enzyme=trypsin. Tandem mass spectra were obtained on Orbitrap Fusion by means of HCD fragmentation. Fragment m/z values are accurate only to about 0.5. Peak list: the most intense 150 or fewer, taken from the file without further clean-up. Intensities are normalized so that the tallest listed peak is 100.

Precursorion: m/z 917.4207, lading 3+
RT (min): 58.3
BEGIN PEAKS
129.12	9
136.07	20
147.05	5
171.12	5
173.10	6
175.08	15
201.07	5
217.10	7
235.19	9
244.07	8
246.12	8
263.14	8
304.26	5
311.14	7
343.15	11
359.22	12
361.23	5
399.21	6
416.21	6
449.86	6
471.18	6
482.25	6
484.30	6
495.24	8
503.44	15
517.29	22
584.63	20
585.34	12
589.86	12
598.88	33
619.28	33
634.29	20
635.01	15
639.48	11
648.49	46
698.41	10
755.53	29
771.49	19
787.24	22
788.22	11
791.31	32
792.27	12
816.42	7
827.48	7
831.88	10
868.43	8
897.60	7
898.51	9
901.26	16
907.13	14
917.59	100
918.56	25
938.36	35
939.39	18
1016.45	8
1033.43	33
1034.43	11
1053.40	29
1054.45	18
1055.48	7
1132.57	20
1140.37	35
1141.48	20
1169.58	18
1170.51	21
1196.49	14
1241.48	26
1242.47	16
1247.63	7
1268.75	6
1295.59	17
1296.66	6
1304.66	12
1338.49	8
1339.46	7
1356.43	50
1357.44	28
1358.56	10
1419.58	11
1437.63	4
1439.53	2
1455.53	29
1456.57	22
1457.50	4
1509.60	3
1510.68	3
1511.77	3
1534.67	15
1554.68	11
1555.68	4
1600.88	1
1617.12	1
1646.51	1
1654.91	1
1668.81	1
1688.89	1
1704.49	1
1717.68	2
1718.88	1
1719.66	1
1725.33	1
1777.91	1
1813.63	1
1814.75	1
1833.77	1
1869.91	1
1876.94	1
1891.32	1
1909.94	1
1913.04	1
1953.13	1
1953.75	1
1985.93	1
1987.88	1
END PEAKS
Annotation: a1 129.12; imm Y 136.07; y1 175.08; b3 343.15; y2 361.23; b4 471.18; b10++ 517.29; b11++ 598.88; y5 619.28; b12-H2O++ 639.48; b12++ 648.49; b14++ 755.53; y7 791.31; y7 isotope 792.27; b9-H2O 868.43; b17++ 907.13; y8 938.36; y8 isotope 939.39; b10-NH3 1016.45; b10 1033.43; b10 isotope 1034.43; y9 1053.40; y9 isotope 1054.45; y10 or y21++ 1140.37; b11 1196.49; y11 1241.48; y11 isotope 1242.47; b12 1295.59; b12 isotope 1296.66; y12-H2O 1338.49; y12 1356.43; y12 isotope 1357.44; y13-H2O 1437.63; y13 1455.53; y13 isotope 1456.57; b14 1509.60; y14 1554.68; y14 isotope 1555.68; y15 1717.68; y15 isotope 1718.88
Proposed sequence: RADKEGAASFYVVDTSDFGN(+0.98)SGNWR
Posterior probability: 95%
Mods: deamidation on N20
Chemical formula: C119H172N34O42
Theoretical neutral mass: 2749.2368 Da
Mass error: +1.2 ppm
Cleavages seen: 13 of 24
Precursor neutral mass: 2749.240 Da